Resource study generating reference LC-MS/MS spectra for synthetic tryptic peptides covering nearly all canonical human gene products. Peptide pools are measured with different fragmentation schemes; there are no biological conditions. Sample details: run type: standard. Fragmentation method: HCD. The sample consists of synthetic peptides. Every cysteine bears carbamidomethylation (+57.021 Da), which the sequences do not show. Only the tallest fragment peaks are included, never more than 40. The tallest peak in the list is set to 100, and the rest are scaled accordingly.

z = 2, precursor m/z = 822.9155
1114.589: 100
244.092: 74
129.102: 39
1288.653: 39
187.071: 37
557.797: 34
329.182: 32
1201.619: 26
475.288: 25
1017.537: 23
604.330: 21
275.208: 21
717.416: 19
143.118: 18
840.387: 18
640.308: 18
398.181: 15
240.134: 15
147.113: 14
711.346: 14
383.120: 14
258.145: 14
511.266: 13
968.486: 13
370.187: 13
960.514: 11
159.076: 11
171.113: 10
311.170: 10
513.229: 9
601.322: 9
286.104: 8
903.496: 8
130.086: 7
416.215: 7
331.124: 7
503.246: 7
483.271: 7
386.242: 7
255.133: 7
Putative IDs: {"GEGLSSPGGWLEAEKK": "almost certain, 99%"}
PTMs: none | Chemical formula: C72H113N19O25 | Matched intensity: 84% | Order not fixed by the main ion series: G1-E2, A13-E14
Interpreted peaks: 147.11: y1, 275.21: y2, 475.29: y4, 604.33: y5, 717.42: y6, 903.50: y7, 960.51: y8, 1017.54: y9, 1114.59: y10, 557.80: y10^2+, 1201.62: y11, 1288.65: y12, 187.07: b2, 244.09: b3, 129.10: y1-H2O, 130.09: y1-NH3, 386.24: y3-H2O, 513.23: b6-H2O, 159.08: a2, 143.12: int. GL-CO, 171.11: int. GL, 240.13: int. EK-H2O, 258.15: int. EK, 311.17: int. AEK-H2O, 329.18: int. AEK, 398.18: int. PGGW, 511.27: int. PGGWL, 640.31: int. PGGWLE